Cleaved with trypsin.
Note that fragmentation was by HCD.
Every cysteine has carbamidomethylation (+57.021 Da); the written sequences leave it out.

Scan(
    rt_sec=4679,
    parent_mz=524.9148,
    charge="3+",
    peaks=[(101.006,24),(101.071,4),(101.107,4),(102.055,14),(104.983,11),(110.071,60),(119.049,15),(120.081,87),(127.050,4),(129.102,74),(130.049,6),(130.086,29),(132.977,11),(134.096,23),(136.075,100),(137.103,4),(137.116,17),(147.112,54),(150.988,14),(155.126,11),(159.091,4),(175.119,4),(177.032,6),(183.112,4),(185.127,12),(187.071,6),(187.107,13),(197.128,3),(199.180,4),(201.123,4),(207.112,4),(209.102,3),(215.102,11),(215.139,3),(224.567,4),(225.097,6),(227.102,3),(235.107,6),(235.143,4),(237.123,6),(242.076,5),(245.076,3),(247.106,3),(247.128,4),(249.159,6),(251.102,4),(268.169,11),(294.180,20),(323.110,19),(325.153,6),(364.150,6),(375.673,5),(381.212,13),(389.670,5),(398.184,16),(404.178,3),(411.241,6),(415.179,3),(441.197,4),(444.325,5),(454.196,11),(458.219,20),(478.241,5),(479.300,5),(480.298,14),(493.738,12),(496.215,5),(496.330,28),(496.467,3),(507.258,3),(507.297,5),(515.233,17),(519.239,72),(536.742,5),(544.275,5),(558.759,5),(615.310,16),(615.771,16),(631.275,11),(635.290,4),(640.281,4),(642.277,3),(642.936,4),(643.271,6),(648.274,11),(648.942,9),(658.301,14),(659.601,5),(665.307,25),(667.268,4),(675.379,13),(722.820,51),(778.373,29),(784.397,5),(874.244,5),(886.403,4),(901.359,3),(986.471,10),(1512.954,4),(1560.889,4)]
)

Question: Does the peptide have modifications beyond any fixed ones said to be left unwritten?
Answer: No modification to report.

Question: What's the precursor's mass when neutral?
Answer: M = (m/z − 1.00728) × 3 = 1571.723 Da.

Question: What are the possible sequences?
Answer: KDVDEAHYAYSFK
Probability: 99%

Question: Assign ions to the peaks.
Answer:
- 101.107: a1
- 102.055: immonium E
- 110.071: immonium H
- 120.081: immonium F
- 129.102: y1-H2O
- 130.086: y1-NH3
- 136.075: immonium Y
- 147.112: y1
- 187.107: internal-DV-CO
- 207.112: internal-YA-CO
- 209.102: internal-AH
- 215.102: internal-DV
- 227.102: b2-NH3
- 235.107: internal-YA
- 245.076: internal-DE
- 251.102: internal-YS
- 294.180: y2
- 381.212: y3
- 389.670: b7-NH3++
- 398.184: b7++
- 415.179: internal-VDEA
- 441.197: b4-NH3
- 458.219: b4
- 493.738: y8++
- 515.233: b9++
- 519.239: precursor-NH3+++
- 544.275: y4
- 615.310: y5
- 615.771: y10++
- 631.275: b11-H2O++
- 640.281: b11++
- 658.301: b6
- 665.307: y11++
- 722.820: y12++
- 778.373: y6
- 986.471: y8

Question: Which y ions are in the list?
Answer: y1, y2, y3, y4, y5, y6, y8, y10, y11 and y12.